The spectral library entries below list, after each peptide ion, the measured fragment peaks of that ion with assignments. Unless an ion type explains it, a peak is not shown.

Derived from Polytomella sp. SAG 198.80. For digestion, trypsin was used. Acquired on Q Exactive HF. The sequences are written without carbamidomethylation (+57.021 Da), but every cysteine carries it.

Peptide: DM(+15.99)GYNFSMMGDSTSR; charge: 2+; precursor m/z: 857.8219
136.075[1] "Imm-Y"
175.118[3] "y(1)"
256.091[1] "b(3)-CH4SO"
262.149[1] "y(2)"
263.068[7] "b(2)"
302.078[1] "b(3)-H2O"
320.089[11] "b(3)"
335.134[1] "internal-GYN"
368.123[1] "internal-M(+15.99)GY"
450.228[18] "y(4)"
455.154[8] "a(4)"
483.151[2] "b(4)"
580.163[2] "b(5)-NH3"
622.274[21] "y(6)"
753.312[31] "y(7)"
884.353[38] "y(8)"
971.384[100] "y(9)"
1118.450[64] "y(10)"
1232.493[99] "y(11)"
1452.571[63] "y(13)"
Assignment confidence: 0.99

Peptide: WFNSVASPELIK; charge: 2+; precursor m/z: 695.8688
120.081[10] "Imm-F"
129.102[8] "y(1)-H2O"
147.113[7] "y(1)"
159.092[18] "Imm-W"
306.158[21] "a(2)"
334.154[8] "b(2)"
340.187[21] "internal-PEL"
427.215[8] "internal-SPEL"
453.269[7] "internal-PELI"
599.375[80] "y(5)"
686.408[31] "y(6)"
757.444[100] "y(7)"
856.501[22] "y(8)"
943.533[27] "y(9)"
1057.577[71] "y(10)"
1204.634[26] "y(11)"
Assignment confidence: 0.99

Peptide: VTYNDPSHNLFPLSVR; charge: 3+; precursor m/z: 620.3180
110.071[4] "Imm-H"
120.080[9] "Imm-F"
136.075[14] "Imm-Y"
173.127[8] "a(2)"
175.118[7] "y(1)"
201.122[7] "b(2)"
436.191[4] "internal-PSHN"
474.302[5] "y(4)"
541.806[23] "y(9)++"
549.272[8] "internal-PSHNL"
571.353[84] "y(5)"
585.317[6] "y(10)++"
633.847[44] "y(11)++"
718.421[59] "y(6)"
829.915[12] "y(14)++"
831.503[48] "y(7)"
928.514[7] "y(8)-NH3"
945.546[100] "y(8)"
1082.600[37] "y(9)"
1169.632[17] "y(10)"
1266.683[87] "y(11)"
Assignment confidence: 0.99